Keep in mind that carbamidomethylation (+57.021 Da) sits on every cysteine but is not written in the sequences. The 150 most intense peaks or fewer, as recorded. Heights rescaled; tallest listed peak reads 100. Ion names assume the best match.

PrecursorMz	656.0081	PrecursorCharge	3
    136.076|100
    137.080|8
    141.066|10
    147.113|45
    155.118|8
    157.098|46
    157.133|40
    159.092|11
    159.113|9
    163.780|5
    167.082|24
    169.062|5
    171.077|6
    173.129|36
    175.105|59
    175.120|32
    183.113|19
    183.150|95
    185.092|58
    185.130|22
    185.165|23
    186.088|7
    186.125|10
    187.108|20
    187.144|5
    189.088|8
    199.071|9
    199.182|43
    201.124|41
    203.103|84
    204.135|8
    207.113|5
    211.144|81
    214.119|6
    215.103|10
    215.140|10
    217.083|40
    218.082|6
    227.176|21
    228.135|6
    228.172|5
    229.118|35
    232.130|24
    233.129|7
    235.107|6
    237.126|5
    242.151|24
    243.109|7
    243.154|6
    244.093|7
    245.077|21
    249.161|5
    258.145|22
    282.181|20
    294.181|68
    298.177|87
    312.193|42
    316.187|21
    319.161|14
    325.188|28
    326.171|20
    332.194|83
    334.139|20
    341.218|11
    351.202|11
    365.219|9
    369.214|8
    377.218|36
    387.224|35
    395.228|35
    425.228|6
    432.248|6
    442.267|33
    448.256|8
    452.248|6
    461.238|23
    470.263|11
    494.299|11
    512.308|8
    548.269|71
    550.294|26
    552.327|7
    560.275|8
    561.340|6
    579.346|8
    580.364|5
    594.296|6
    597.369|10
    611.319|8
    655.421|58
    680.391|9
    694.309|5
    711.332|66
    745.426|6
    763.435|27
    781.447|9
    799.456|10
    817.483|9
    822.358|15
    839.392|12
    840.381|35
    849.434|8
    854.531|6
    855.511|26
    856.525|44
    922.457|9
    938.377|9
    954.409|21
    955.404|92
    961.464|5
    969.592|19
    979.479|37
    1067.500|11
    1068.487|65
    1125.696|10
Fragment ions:
- y1 +K, 147.113
- y3 +GQ, 332.194
- y4 +E, 461.238
- y5 +S, 548.269
- y6 +Y, 711.332
- y7 +Q(+0.98), 840.381
- y8 +D, 955.404
- y9 +I, 1068.487
- b2 +TT, 203.103
- b3 +L, 316.187
- b4 +A, 387.224
- b8, 799.456
- y2-NH3, 258.145
- y6-NH3, 694.309
- y7-H2O, 822.358
- y8-NH3, 938.377
- b2-H2O, 185.092
- b3-H2O, 298.177
- b4-H2O, 369.214
- b6-H2O, 579.346
- b8-H2O, 781.447
- a2, 175.105
- int LA-CO, 157.133
- int TV-CO, 173.129
- int TV-H2O, 183.113
- int PL-CO, 183.150
- int LA, 185.130
- int GQ, 186.088
- int TL-CO, 187.144
- int SE-CO, 189.088
- int SE-H2O, 199.071
- int TV, 201.124
- int PL, 211.144
- int TL, 215.140
- int SE, 217.083
- int ID, 229.118
- int DQ(+0.98), 245.077
- int LAP, 282.181
- int PLT-H2O, 294.181
- int PLT, 312.193
- int PLTTV, 512.308
- imm(Y), 136.076
- imm(Y) isotope, 137.080
Potential peptides: {"TTLAPLTTVIDQ(+0.98)YSEGQK": 0.95}
Mods: deamidation on Q12
Error: +4.2 ppm
Intensity explained: 60%
Backbone bonds with an ion: 12 of 17
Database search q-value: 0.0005
Protein: Biotin carboxylase (SMACR_09567, A0A8S8ZG96)
Position in protein: 896-913
Protein's organism: Sordaria macrospora
Observed mass: 1965.002 Da
Stretches of unproven order: P5-T8, G16-Q17

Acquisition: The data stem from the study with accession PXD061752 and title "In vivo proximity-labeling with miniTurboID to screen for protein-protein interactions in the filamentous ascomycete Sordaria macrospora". The sample material stems from Sordaria macrospora. Proteins were subjected to digestion with trypsin. Spectra were acquired on Q Exactive HF. Where isotope peaks gave a fragment's charge, it was converted to its singly charged m/z.